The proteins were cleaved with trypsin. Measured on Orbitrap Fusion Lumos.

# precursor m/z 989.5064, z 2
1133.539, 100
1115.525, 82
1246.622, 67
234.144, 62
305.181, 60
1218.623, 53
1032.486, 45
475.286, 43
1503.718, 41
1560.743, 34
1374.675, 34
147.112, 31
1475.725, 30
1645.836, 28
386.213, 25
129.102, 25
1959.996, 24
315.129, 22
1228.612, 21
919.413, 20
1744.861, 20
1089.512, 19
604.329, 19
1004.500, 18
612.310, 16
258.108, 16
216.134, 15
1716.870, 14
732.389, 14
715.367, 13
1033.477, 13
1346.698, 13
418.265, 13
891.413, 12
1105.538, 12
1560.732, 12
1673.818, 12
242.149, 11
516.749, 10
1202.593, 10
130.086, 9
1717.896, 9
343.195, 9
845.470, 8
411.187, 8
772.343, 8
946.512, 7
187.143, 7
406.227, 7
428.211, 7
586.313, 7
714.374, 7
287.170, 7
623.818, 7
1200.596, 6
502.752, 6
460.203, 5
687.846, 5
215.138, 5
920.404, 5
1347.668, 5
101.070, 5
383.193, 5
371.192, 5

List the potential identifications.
{"ATGRPEC[Carbamidomethyl]FLTIQEGLASK": "high, 99%"}

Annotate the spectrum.
immonium Q (101.070) | y1-H2O+ (129.102) | y1-NH3+ (130.086) | y1+ (147.112) | int(LT-CO) (187.143) | int(LT) (215.138) | y2-H2O+ (216.134) | y2+ (234.144) | int(IQ) (242.149) | int(QE) (258.108) | y3-H2O+ (287.170) | y3+ (305.181) | int(QEG) (315.129) | int(TIQ) (343.195) | int(IQE) (371.192) | b4+ (386.213) | y4+ (418.265) | int(IQEG) (428.211) | y5+ (475.286) | b9++ (516.749) | y6-H2O+ (586.313) | y6+ (604.329) | b6+ (612.310) | b11++ (623.818) | b12++ (687.846) | y7-H2O+ (714.374) | y7-NH3+ (715.367) | y7+ (732.389) | b7+ (772.343) | y8+ (845.470) | a8+ (891.413) | b8+ (919.413) | y9+ (946.512) | a9+ (1004.500) | b9+ (1032.486) | a10+ (1105.538) | b10-H2O+ (1115.525) | b10+ (1133.539) | a11+ (1218.623) | b11-H2O+ (1228.612) | b11+ (1246.622) | b12+ (1374.675) | a13+ (1475.725) | b13+ (1503.718) | b14+ (1560.743) | a15+ (1645.836) | b15+ (1673.818) | a16+ (1716.870) | b16+ (1744.861)